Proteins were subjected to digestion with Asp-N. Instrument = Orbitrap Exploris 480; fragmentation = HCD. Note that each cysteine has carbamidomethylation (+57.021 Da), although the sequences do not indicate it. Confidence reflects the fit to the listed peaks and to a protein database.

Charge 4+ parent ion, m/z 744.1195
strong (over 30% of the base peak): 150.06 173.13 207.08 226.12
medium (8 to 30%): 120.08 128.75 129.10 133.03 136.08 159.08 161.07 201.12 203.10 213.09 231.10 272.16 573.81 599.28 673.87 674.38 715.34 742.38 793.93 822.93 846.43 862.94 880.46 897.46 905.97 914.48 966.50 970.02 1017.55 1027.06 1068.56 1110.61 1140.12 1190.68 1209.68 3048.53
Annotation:
120.08 → F immonium
150.06 → y1
173.13 → a2
201.12 → b2
203.10 → int TE-CO
207.08 → y2
213.09 → int TE-H2O
226.12 → int PQ
231.10 → int TE
272.16 → b3
673.87 → b12²⁺
674.38 → b12²⁺+i
846.43 → b22³⁺
897.46 → b16-NH3²⁺
905.97 → b16²⁺
970.02 → b17²⁺
1017.55 → b18-H2O²⁺
1110.61 → b10
1209.68 → b11
Putative peptide: SIAIMRPNNLVHFTESKLPQMETEGM (confidence 90%)
Formula: C128H209N35O40S3; Error: -2.3 ppm; Bonds covered: 10 of 25; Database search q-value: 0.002; Measured neutral mass: 2972.449 Da; Peptide ends: one end was not made by the enzyme; Order not shown by the fragments: S1-I2, I4-L10, F13-S16, L18-E22, T23-E24